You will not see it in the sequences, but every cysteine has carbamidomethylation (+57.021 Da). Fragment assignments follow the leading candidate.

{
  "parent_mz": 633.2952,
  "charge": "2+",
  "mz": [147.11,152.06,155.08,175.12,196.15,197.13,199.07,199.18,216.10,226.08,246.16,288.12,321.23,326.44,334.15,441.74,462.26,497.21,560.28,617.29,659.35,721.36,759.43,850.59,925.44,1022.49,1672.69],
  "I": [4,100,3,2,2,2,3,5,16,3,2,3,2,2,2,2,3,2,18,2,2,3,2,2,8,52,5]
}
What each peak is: y1 147.11, y4 462.26, y6 721.36, y8 925.44, y9 1022.49, b2-H2O 226.08, a2 216.10
Proposed peptide: NEPGFMQSLDK (confidence 99%)
Mods: none
Molecular formula: C54H84N14O19S
Calculated mass: 1264.5758 Da
Precursor mass error: +0.0 ppm
Explained intensity: 35%
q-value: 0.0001
From protein: Cullin-1 (cul-1, Q17389)
Location: 388-398
Taxon: Caenorhabditis elegans
Order taken from the database: N1-E2, G4-F5, M6-Q7, S8-D10

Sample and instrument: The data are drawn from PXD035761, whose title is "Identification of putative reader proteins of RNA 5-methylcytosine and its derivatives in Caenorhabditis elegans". The sample was prepared from Caenorhabditis elegans. Recorded for this sample: material: whole worm lysate, RNA bait pulldown; time: gravid adult; medium: NGM plates with E. coli HB101. The peptides come from proteins digested with trypsin. MS used: Q Exactive. Processing: isotope clusters collapsed and converted to charge 1; other peaks left as measured.